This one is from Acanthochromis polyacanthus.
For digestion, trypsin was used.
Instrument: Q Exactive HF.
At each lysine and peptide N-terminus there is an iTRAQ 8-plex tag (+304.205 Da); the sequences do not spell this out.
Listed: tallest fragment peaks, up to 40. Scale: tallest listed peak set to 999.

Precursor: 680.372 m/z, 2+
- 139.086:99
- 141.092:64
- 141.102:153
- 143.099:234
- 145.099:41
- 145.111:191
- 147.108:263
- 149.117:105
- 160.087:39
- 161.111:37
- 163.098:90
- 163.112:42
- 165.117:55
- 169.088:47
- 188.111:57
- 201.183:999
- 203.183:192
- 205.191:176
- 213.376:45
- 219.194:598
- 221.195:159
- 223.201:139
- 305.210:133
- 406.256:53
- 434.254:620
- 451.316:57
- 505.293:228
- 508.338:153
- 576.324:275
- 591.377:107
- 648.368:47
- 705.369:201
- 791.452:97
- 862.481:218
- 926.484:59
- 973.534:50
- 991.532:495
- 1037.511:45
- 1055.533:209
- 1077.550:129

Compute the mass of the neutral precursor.
Mass (neutral) 1358.729 Da, computed as (m/z − 1.00728) × 2.

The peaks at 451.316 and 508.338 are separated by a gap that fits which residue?
They sit 57.022 apart, and that matches glycine (G) (residue mass 57.021).

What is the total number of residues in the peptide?
7 residues long.

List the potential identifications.
EAAEM(ox)GK - 99%

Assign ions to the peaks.
intact tag 305.210
a1 406.256
b1 434.254
y1 451.316
b2 505.293
y2 508.338
b3 576.324
y3-CH4SO 591.377
p-CH4SO++ 648.368
b4 705.369
y5-CH4SO 791.452
y6 926.484

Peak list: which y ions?
y1, y2 and y6.

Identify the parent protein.
Elongation factor 1-alpha (A0A3Q1ECI9), residues 45 to 51; it is shared, with other genes numbering 5.

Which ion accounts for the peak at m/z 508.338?
The peak at m/z 508.338 is assigned to y2, which represents the last 2 residues (GK), charge 1+.

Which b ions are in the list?
b1, b2, b3 and b4.